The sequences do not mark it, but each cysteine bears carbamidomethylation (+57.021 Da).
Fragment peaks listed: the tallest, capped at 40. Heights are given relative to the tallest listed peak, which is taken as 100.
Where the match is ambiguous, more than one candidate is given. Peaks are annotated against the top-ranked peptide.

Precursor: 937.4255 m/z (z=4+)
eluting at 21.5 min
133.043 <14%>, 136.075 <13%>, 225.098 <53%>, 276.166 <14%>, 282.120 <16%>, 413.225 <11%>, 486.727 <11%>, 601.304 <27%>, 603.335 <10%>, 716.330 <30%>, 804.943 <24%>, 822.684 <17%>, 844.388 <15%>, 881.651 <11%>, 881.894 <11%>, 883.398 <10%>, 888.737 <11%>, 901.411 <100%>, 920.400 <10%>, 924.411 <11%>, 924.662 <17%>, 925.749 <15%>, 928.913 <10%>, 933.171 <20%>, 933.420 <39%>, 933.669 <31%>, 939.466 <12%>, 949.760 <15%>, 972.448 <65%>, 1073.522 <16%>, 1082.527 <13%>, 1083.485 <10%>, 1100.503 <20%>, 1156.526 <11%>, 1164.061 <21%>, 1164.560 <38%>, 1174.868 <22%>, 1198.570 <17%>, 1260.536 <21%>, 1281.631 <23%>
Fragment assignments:
ion	m/z
y2	276.166
y3	413.225
y5	601.304
y6	716.330
y7	844.388
y8	901.411
y9	972.448
y9^2	486.727
y10	1100.503
y11	1260.536
y21^3	822.684
y31^3	1174.868
b2	225.098
b3	282.120
b12	1281.631
b17^2	939.466
b20^2	1082.527
b21^2	1164.061
b24^3	925.749
y8-H2O	883.398
y10-NH3	1083.485
b20-H2O^2	1073.522
precursor-NH3^4	933.171
imm C(cam)	133.043
imm Y	136.075
precursor-NH3^4 M+1	933.420
precursor-NH3^4 M+2	933.669
b21^2 M+1	1164.560
Shortlist:
* SHGPTHSLVIHDVRPEDQGTYCCQAGQDSTHTR | good
Formula: C153H236N52O55S2
Calculated monoisotopic mass: 3745.6710 Da
Mass error: +0.5 ppm
Bond coverage: 15 of 32
Species: Homo sapiens

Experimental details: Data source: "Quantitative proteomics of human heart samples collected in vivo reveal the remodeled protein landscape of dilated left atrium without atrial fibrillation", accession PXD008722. Source species: Homo sapiens. Recorded for this sample: material: right atrium biopsy; clinical group: mitral valve regurgitation; fraction: 6. The protease used was trypsin. Fragmentation was carried out by HCD, with Q Exactive as the instrument.